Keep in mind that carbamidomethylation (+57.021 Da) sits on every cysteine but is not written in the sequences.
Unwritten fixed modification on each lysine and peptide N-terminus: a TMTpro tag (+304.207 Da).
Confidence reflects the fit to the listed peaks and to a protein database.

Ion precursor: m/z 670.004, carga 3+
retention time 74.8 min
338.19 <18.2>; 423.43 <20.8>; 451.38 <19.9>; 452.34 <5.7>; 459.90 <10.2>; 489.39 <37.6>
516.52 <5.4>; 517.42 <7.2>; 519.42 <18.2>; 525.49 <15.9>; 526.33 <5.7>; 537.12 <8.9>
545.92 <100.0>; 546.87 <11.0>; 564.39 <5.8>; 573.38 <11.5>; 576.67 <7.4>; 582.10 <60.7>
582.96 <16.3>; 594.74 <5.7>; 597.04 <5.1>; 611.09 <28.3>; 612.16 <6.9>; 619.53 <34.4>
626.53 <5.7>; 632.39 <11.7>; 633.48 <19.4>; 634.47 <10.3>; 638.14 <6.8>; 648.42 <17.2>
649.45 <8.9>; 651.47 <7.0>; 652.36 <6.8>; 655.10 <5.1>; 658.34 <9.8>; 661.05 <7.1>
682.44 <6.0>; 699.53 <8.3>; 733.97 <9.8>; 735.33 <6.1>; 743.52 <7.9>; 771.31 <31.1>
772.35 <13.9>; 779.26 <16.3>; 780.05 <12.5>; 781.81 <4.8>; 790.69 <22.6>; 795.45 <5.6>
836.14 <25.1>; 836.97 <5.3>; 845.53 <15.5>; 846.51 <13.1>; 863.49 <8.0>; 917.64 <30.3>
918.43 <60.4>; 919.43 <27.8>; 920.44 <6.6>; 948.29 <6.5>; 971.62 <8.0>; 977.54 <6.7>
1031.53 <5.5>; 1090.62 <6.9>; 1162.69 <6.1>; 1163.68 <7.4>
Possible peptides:
- TLESQNLFCCLYR, probability 99%
Modified residues: only the fixed ones | Elemental formula: C81[13C]7H139N21[15N]2O26S2 | Calculated mass: 2006.9879 Da | Backbone bonds with an ion: 11 of 12 | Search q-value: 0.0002 | Measured neutral mass: 2006.990 Da | Residues the ladder does not order: T1-L2
Marked peaks: 338.19 (y2); 451.38 (y3); 452.34 (y3 isotope); 459.90 (y6++); 489.39 (b6++); 516.52 (y7++); 519.42 (b2); 545.92 (b7++); 573.38 (y8++); 619.53 (b8++); 648.42 (b3); 649.45 (b3 isotope); 699.53 (b9++); 735.33 (b4); 771.31 (y5); 772.35 (y5 isotope); 779.26 (b10++); 836.14 (b11++); 845.53 (b5-H2O); 863.49 (b5); 917.64 (b12++); 918.43 (y6); 919.43 (y6 isotope); 977.54 (b6); 1031.53 (y7); 1090.62 (b7)

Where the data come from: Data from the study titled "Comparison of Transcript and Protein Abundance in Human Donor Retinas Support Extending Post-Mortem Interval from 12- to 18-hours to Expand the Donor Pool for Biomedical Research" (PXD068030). Sample source (organism): Homo sapiens. The sample: material: retina (macular punch inferior to fovea); mixed in multiplex: post-mortem interval 12 h and 18 h, 7 donors; fraction: high pH fraction 29% acetonitrile. Enzyme: trypsin. The fragmentation method was CID, and the measurements were made on Orbitrap Eclipse. Low-resolution MS/MS; allow 0.5 m/z on fragment masses.